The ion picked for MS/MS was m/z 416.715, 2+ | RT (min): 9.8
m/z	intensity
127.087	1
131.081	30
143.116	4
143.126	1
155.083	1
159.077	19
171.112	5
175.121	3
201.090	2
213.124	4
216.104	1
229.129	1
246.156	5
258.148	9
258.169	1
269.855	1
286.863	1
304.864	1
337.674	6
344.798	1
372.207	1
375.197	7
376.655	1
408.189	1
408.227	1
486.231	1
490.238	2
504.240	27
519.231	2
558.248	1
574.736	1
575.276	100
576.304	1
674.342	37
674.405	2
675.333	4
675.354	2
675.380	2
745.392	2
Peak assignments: 131.081 a2+; 143.116 int AV-CO; 159.077 b2+; 171.112 int AV; 175.121 y1+; 229.129 y2-NH3+; 246.156 y2+; 258.148 b3+; 337.674 y6++; 375.197 y3+; 486.231 y4-H2O+; 504.240 y4+; 558.248 y5-NH3+; 575.276 y5+; 674.342 y6+; 745.392 y7+
Proposed peptide: SAVAEEAR, 0.99
Elemental formula: C33H57N11O14; Observed mass: 831.415 Da; Stretches of unproven order: none

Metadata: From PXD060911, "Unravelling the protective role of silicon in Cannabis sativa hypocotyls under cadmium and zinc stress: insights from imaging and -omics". Sample source (organism): Cannabis sativa. Sample conditions: material: hypocotyl; treatment: cadmium + silicon. The proteins underwent trypsin digestion. Acquired on TripleTOF 6600 with CID.